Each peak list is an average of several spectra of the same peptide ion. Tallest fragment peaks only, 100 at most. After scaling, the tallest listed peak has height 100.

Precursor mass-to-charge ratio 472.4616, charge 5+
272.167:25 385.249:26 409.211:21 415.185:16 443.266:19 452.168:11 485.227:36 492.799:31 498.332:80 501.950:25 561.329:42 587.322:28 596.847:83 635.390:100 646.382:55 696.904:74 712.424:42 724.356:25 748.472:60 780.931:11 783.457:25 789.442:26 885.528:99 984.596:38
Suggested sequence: AIQDGPQAGQTVAHVHIHLIPR 0.99
Mods: none
Chemical formula: C104H168N34O29
Monoisotopic mass: 2357.2716 Da
Fragment annotation:
272.167 y2
385.249 y3
498.332 y4
635.390 y5
748.472 y6
885.528 y7
443.266 y7++
984.596 y8
492.799 y8++
561.329 y9++
596.847 y10++
646.382 y11++
696.904 y12++
789.442 y14++
485.227 b5
780.931 y14-NH3++
409.211 int(TVAH)

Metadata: Origin (species): Zea mays. Ion dissociation was performed by CID.